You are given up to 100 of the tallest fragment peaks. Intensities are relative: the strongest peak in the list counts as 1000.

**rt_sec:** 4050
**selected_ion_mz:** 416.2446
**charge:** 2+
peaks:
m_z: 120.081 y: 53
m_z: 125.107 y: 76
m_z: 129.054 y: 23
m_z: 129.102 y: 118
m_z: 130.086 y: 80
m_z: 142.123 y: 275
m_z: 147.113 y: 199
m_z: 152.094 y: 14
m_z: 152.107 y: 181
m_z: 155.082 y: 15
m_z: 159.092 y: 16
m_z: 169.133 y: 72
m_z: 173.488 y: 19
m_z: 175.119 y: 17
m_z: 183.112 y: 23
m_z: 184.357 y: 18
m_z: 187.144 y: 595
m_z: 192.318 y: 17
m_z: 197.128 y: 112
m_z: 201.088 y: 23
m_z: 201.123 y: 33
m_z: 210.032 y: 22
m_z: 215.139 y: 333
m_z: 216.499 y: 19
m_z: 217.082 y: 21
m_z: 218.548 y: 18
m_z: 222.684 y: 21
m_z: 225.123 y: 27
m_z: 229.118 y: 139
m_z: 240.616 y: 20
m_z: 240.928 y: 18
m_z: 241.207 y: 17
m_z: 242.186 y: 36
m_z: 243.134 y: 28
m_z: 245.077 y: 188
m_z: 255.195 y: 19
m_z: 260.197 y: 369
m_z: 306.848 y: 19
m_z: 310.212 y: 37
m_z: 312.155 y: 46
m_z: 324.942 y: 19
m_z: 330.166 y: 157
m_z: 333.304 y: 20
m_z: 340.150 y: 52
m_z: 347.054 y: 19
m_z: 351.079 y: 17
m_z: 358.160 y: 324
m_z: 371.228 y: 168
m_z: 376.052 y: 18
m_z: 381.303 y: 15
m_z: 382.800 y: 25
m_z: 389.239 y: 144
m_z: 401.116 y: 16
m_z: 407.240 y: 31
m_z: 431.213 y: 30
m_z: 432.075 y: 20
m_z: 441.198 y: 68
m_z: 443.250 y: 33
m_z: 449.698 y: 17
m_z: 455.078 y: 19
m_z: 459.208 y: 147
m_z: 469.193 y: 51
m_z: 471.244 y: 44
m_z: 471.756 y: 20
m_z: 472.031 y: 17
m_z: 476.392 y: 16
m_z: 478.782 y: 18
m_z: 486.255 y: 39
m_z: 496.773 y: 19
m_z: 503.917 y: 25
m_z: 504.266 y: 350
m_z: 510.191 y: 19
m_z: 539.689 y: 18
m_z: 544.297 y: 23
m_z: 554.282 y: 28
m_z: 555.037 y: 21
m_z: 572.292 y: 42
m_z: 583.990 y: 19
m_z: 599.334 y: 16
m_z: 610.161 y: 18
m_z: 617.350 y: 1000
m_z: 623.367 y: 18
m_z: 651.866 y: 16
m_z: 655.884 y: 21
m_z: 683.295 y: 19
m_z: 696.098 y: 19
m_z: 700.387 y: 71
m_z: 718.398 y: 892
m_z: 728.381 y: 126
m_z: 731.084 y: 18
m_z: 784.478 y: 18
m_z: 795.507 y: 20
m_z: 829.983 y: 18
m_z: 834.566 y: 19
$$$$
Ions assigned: 147.113 (y1), 260.197 (y2), 389.239 (y3), 504.266 (y4), 617.350 (y5), 718.398 (y6), 215.139 (b2), 443.250 (b4), 572.292 (b5), 129.102 (y1-H2O), 130.086 (y1-NH3), 242.186 (y2-H2O), 371.228 (y3-H2O), 486.255 (y4-H2O), 599.334 (y5-H2O), 700.387 (y6-H2O), 197.128 (b2-H2O), 310.212 (b3-H2O), 554.282 (b5-H2O), 187.144 (a2), 544.297 (a5), 407.240 (precursor-H2O^2), 201.123 (LD-CO internal), 217.082 (DE-CO internal), 225.123 (EL-H2O internal), 229.118 (LD internal), 243.134 (EL internal), 245.077 (DE internal), 312.155 (TLD-H2O internal), 330.166 (TLD internal), 340.150 (LDE-H2O internal), 358.160 (LDE internal), 459.208 (TLDE internal), 471.244 (LDEL internal)
Assignment: LTLDELK, near certain
Modifications: none
Chemical formula: C37H66N8O13
Theoretical neutral mass: 830.4749 Da
Error: -0.3 ppm
Cleavages seen: 6 of 6
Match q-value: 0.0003
Neutral mass: 830.475 Da
Residues whose order the peaks leave open: none

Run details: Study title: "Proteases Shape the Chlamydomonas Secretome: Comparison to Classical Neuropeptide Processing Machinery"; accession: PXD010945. Organism(s): Chlamydomonas reinhardtii. Experimental condition: material: soluble secretome of mating gametes; extract: SDS-PAGE gel slice, tryptic digest. Protease used: trypsin. The peptides were measured on Orbitrap Fusion.